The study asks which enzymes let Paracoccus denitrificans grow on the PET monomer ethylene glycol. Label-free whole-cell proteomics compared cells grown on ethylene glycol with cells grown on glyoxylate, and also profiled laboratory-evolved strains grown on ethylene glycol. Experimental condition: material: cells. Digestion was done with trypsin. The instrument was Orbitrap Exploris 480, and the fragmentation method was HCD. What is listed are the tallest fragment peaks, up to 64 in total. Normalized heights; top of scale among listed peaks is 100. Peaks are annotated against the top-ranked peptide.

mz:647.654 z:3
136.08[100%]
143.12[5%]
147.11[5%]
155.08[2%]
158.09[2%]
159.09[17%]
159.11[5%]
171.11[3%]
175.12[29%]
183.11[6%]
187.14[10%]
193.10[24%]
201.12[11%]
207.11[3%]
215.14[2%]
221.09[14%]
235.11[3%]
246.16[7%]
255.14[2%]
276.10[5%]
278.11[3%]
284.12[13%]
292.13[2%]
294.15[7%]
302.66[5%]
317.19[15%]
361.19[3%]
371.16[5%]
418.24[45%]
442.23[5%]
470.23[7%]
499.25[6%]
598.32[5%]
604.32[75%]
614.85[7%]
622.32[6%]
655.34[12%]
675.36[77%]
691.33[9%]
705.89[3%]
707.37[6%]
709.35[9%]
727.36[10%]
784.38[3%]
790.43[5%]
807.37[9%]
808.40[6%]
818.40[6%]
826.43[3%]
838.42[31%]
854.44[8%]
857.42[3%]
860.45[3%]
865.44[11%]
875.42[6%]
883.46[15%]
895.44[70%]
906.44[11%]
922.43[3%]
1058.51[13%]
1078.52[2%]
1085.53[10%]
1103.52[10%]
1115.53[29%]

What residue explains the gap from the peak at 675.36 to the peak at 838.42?
With a residue mass of 163.06, tyrosine (Y) matches the gap of 163.06.

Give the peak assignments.
175.12 [y1 +R] | 246.16 [y2 +A] | 317.19 [y3 +A] | 418.24 [y4 +T] | 604.32 [y5 +W] | 302.66 [y5^2+] | 675.36 [y6 +A] | 838.42 [y7 +Y] | 895.44 [y8 +G] | 1058.51 [y9 +Y] | 1115.53 [y10 +G] | 727.36 [b7] | 826.43 [b8 +V] | 883.46 [b9 +G] | 442.23 [b9^2+] | 158.09 [y1-17] | 294.15 [y5-17^2+] | 622.32 [b6-18] | 709.35 [b7-18] | 865.44 [b9-18] | 1085.53 [b11-18] | 201.12 [a2] | 155.08 [internal PG] | 193.10 [internal GY-28] | 207.11 [internal YA-28] | 221.09 [internal GY] | 235.11 [internal YA] | 278.11 [internal GYG] | 284.12 [internal PGE] | 292.13 [internal GYA] | 371.16 [internal PGES] | 470.23 [internal PGESV] | 136.08 [immonium Y] | 159.09 [immonium W]

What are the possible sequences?
EVKPGESVGYGYAWTAAR - confident

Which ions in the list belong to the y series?
y1, y2, y3, y4, y5, y6, y7, y8, y9 and y10.

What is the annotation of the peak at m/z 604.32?
m/z 604.32 is y5: the last 5 residues (WTAAR), charge 1+.